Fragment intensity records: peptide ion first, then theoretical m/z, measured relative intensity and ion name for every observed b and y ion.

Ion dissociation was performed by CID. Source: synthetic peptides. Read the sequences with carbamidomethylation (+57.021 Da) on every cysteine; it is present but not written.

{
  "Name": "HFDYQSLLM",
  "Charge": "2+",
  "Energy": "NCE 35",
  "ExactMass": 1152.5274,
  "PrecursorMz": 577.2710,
  "MZ": [263.142, 282.116, 285.135, 346.145, 376.226, 389.661, 400.162, 446.203, 463.258, 502.745, 563.225, 591.317, 691.283, 754.380, 778.315, 869.407, 891.400, 1004.484, 1016.476],
  "int": [13, 1, 1, 1, 2, 1, 1, 23, 8, 100, 5, 1, 4, 1, 3, 1, 35, 18, 1],
  "ann": ["y2", "b4²⁺", "b2", "b5²⁺", "y3", "b6²⁺", "b3", "b7²⁺", "y4", "b8²⁺", "b4", "y5", "b5", "y6", "b6", "y7", "b7", "b8", "y8"]
}

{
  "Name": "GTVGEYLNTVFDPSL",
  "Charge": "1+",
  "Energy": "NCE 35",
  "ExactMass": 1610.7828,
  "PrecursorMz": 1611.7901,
  "MZ": [578.282, 607.272, 677.350, 720.356, 778.398, 834.399, 892.441, 935.447, 1005.525, 1034.515, 1168.589, 1181.584, 1296.611, 1297.631, 1354.652, 1393.663, 1453.721, 1480.695, 1554.769],
  "int": [1, 1, 1, 5, 2, 5, 7, 8, 4, 20, 4, 10, 100, 10, 4, 2, 2, 13, 1],
  "ann": ["y5", "b6", "y6", "b7", "y7", "b8", "y8", "b9", "y9", "b10", "y10", "b11", "b12", "y11", "y12", "b13", "y13", "b14", "y14"]
}

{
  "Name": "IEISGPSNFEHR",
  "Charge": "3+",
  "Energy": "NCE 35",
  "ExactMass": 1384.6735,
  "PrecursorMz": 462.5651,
  "MZ": [156.593, 175.119, 221.114, 243.134, 294.648, 312.178, 351.670, 356.218, 395.186, 441.220, 443.250, 443.712, 472.223, 500.271, 515.739, 588.289, 636.802, 684.356, 702.332, 789.364, 798.399, 886.417, 943.438, 945.468, 1030.470, 1074.510],
  "int": [1, 1, 1, 73, 1, 3, 2, 9, 1, 3, 10, 10, 15, 1, 100, 3, 60, 1, 1, 1, 1, 1, 1, 1, 1, 1],
  "ann": ["y2²⁺", "y1", "y3²⁺", "b2", "y4²⁺", "y2", "y5²⁺", "b3", "y6²⁺", "y3", "b4", "y7²⁺", "y8²⁺", "b5", "y9²⁺", "y4", "y11²⁺", "b7", "y5", "y6", "b8", "y7", "y8", "b9", "y9", "b10"]
}

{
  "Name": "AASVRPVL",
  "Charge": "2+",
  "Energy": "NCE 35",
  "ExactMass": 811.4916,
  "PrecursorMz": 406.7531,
  "MZ": [132.102, 143.081, 230.114, 231.170, 242.666, 243.145, 291.672, 292.200, 328.223, 329.182, 335.716, 341.206, 371.235, 484.324, 485.283, 582.336, 583.393, 670.425, 681.404, 741.462],
  "int": [9, 21, 7, 1, 1, 1, 1, 1, 13, 7, 27, 11, 5, 27, 20, 1, 16, 100, 17, 2],
  "ann": ["y1", "b2", "b3", "y2", "y4²⁺", "b5²⁺", "b6²⁺", "y5²⁺", "y3", "b4", "y6²⁺", "b7²⁺", "y7²⁺", "y4", "b5", "b6", "y5", "y6", "b7", "y7"]
}

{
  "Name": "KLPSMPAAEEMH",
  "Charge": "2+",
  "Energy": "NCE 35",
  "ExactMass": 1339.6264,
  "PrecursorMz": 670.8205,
  "MZ": [242.186, 287.117, 339.239, 344.142, 363.204, 392.668, 416.160, 426.271, 458.189, 463.244, 501.705, 545.202, 550.231, 557.312, 593.286, 606.773, 616.240, 654.364, 687.277, 725.401, 784.329, 796.439, 915.370, 925.481, 1002.402, 1054.524, 1099.455, 1185.564, 1212.539],
  "int": [9, 6, 1, 1, 1, 2, 4, 1, 5, 1, 1, 4, 85, 12, 3, 45, 5, 6, 2, 2, 60, 3, 9, 5, 7, 11, 100, 25, 7],
  "ann": ["b2", "y2", "b3", "y6²⁺", "b7²⁺", "y7²⁺", "y3", "b4", "y8²⁺", "b9²⁺", "y9²⁺", "y4", "y10²⁺", "b5", "b11²⁺", "y11²⁺", "y5", "b6", "y6", "b7", "y7", "b8", "y8", "b9", "y9", "b10", "y10", "b11", "y11"]
}

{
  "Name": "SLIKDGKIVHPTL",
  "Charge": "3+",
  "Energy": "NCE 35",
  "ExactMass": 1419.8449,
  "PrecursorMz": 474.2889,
  "MZ": [201.123, 233.150, 234.134, 279.168, 283.668, 307.679, 314.207, 330.202, 340.211, 371.727, 404.258, 428.269, 432.769, 442.302, 467.261, 477.803, 490.282, 546.332, 554.330, 557.329, 566.330, 594.859, 610.872, 614.351, 645.382, 667.414, 679.414, 742.446, 807.509, 855.530, 864.530, 954.598, 979.557, 1091.657, 1220.736],
  "int": [9, 6, 1, 1, 1, 1, 3, 29, 6, 2, 1, 6, 100, 6, 2, 1, 1, 57, 7, 89, 6, 4, 64, 1, 21, 1, 11, 6, 1, 1, 1, 1, 1, 1, 1],
  "ann": ["b2", "y2", "y4²⁺", "b5²⁺", "y5²⁺", "b6²⁺", "b3", "y3", "y6²⁺", "b7²⁺", "y7²⁺", "b8²⁺", "y8²⁺", "b4", "y4", "b9²⁺", "y9²⁺", "b10²⁺", "y10²⁺", "b5", "y5", "b11²⁺", "y11²⁺", "b6", "b12²⁺", "y12²⁺", "y6", "b7", "y7", "b8", "y8", "b9", "y9", "b10", "y11"]
}

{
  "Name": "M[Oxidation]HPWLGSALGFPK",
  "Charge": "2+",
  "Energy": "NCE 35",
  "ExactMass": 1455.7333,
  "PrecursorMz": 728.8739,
  "MZ": [244.166, 285.102, 360.208, 382.154, 391.234, 413.189, 445.261, 448.255, 505.250, 533.761, 538.300, 561.340, 568.234, 586.827, 607.295, 632.377, 655.356, 681.318, 719.409, 738.339, 776.430, 825.371, 889.514, 896.408, 1009.492, 1066.514, 1075.594, 1172.646, 1213.582, 1309.705, 1310.635],
  "int": [5, 14, 1, 2, 2, 2, 2, 4, 1, 2, 1, 2, 3, 11, 5, 2, 6, 9, 64, 2, 15, 2, 7, 2, 3, 2, 6, 100, 15, 3, 2],
  "ann": ["y2", "b2", "y7²⁺", "b3", "y3", "b7²⁺", "y9²⁺", "y4", "b9²⁺", "b10²⁺", "y10²⁺", "y5", "b4", "y11²⁺", "b11²⁺", "y6", "y12²⁺", "b5", "y7", "b6", "y8", "b7", "y9", "b8", "b9", "b10", "y10", "y11", "b11", "y12", "b12"]
}

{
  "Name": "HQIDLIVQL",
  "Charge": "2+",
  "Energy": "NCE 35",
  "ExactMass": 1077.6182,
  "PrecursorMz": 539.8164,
  "MZ": [260.160, 266.125, 304.164, 359.229, 360.706, 379.209, 410.240, 472.313, 474.269, 494.236, 585.397, 607.320, 700.424, 720.404, 813.508, 819.472, 947.531],
  "int": [27, 1, 1, 29, 9, 1, 100, 5, 46, 7, 1, 8, 1, 84, 1, 62, 8],
  "ann": ["y2", "b2", "b5²⁺", "y3", "b6²⁺", "b3", "b7²⁺", "y4", "b8²⁺", "b4", "y5", "b5", "y6", "b6", "y7", "b7", "b8"]
}